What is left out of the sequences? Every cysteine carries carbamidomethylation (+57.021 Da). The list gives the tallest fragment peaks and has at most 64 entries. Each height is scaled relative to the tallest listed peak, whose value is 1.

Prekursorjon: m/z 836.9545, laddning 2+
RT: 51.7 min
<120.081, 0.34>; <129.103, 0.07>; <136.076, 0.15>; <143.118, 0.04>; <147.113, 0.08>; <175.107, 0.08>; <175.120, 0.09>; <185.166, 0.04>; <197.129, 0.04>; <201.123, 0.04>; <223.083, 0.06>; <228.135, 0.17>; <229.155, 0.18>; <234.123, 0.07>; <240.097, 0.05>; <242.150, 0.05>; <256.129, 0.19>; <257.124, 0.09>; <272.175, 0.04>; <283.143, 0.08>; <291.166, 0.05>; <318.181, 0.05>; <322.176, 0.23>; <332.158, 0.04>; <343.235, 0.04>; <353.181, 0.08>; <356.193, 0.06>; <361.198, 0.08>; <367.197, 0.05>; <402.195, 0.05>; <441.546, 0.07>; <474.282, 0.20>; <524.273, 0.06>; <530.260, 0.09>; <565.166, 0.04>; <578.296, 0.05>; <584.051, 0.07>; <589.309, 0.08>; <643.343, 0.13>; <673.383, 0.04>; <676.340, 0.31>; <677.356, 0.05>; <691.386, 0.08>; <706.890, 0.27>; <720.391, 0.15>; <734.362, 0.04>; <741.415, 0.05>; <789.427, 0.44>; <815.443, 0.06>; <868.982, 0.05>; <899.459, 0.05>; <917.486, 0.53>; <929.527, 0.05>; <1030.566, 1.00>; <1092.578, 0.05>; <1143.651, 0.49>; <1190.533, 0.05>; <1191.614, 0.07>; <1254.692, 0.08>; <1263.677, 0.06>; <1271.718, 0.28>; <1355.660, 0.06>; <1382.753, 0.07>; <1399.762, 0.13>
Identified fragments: 175.120 [y1 +R], 361.198 [y2 +W], 474.282 [y3 +L], 589.309 [y4 +D], 676.340 [y5 +S], 789.427 [y6 +L], 917.486 [y7 +Q], 1030.566 [y8 +L], 1143.651 [y9 +I], 1271.718 [y10 +Q], 1399.762 [y11 +Q], 402.195 [b4], 530.260 [b5 +Q], 643.343 [b6 +I], 899.459 [y7-H2O], 1254.692 [y10-NH3], 1382.753 [y11-NH3], 691.386 [y11-H2O(2+)], 741.415 [y12-NH3(2+)], 256.129 [b3-H2O], 201.123 [internal LS], 228.135 [internal VQ], 242.150 [internal QI], 257.124 [internal QQ], 356.193 [internal VQQ]
Peptide: SSVQQILQLSDLWR
P(correct): 99%
Other possibilities: none found
Matched intensity: 60% | Bond coverage: 11 of 13 | Protein match: Uncharacterized protein KIAA2013 (KIAA2013, Q8IYS2) | Taxon: Homo sapiens | Measured neutral mass: 1671.894 Da

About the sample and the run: Organism(s): Homo sapiens. Experimental condition: run type: fraction series; strain: MHCC97H; material: cells; health: hepatocellular carcinoma; method: Q Exactive, data-dependent LC-MS/MS; fraction: fraction 18. Fragmentation: HCD.